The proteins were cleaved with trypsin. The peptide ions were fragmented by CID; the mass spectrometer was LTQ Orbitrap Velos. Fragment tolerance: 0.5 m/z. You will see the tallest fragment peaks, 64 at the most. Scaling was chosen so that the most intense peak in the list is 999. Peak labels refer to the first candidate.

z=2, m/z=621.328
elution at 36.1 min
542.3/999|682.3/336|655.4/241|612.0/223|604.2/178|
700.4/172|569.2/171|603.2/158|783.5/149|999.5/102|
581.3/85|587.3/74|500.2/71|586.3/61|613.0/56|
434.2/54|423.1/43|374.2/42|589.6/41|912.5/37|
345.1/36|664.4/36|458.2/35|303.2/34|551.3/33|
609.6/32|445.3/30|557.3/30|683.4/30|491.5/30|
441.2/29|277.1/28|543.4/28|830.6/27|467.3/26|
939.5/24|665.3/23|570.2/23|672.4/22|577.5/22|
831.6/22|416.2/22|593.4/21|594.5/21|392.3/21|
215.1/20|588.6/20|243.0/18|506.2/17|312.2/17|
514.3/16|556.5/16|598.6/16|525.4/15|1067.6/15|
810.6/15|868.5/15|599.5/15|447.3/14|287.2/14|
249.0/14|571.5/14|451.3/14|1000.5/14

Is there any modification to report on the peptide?
None to report.

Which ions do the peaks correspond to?
y2 (303.2), y3 (374.2), y4 (445.3), y5 (542.3), y6 (655.4), y7 (783.5), y7^2+ (392.3), y8 (912.5), y9 (999.5), b5 (587.3), b6 (700.4), b9 (939.5), b3-18 (312.2), b4-18 (441.2), b5-18 (569.2), b6-18 (682.3), a2 (215.1), a6 (672.4), precursor-18^2+ (612.0), y5 isotope (543.4), y9 isotope (1000.5)

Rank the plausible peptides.
#1 ELSEQLPAAQR | 0.99